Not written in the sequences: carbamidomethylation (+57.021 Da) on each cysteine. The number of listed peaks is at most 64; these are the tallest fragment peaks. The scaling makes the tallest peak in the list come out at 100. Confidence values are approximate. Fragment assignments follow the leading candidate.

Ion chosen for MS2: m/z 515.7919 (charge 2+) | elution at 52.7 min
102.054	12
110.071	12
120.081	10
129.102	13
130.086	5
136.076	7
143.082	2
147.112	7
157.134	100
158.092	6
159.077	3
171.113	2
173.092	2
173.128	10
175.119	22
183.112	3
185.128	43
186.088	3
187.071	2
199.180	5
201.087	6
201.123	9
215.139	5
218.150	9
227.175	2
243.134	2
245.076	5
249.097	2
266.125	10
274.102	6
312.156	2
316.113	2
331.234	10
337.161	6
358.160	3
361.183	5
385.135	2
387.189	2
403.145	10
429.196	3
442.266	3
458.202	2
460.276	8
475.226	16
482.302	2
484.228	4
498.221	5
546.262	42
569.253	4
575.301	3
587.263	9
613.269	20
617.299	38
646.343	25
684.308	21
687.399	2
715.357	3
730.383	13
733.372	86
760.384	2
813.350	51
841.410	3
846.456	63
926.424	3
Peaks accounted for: 147.112 is y1 +K | 218.150 is y2 +A | 331.234 is y3 +L | 460.276 is y4 +E | 575.301 is y5 +D | 646.343 is y6 +A | 733.372 is y7 +S | 846.456 is y8 +I | 185.128 is b2 +AI | 129.102 is y1-H2O | 130.086 is y1-NH3 | 201.123 is y2-NH3 | 442.266 is y4-H2O | 715.357 is y7-H2O | 157.134 is a2 | 159.077 is int. SA | 187.071 is int. AD | 199.180 is int. II-CO | 215.139 is int. EL-CO | 227.175 is int. II | 243.134 is int. EL | 245.076 is int. DE | 274.102 is int. SAD | 316.113 is int. ADE | 358.160 is int. DEL | 387.189 is int. ISAD | 403.145 is int. SADE | 429.196 is int. ADEL | 102.054 is imm(E)
Likeliest peptide: AIISADELAK - 99%
Mods: none
Formula: C45H79N11O16
Monoisotopic mass: 1029.5706 Da
Mass error: -1.3 ppm
Matched intensity: 56%
Bonds covered: 8 of 9
Species: Drosophila melanogaster
Measured neutral mass: 1029.569 Da
Order not shown by the fragments: A1-I2
Probably co-isolated: HQAFEAELAANADR/3 at m/z 514.92, with 175.119 is y1 | 266.125 is b2 | 337.161 is b3 | 361.183 is y3 | 475.226 is y4 | 484.228 is b4 | 546.262 is y5 | 613.269 is b5 | 617.299 is y6 | 684.308 is b6 | 730.383 is y7 | 813.350 is b7

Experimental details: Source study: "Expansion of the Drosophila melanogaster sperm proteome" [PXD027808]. Sampled organism(s): Drosophila melanogaster. Sample conditions: strain: w1118; material: sperm from seminal vesicles; time: 7 days old; medium: cornmeal medium. Digestion of the proteins employed trypsin. The mass spectrometer used for acquisition was Q Exactive.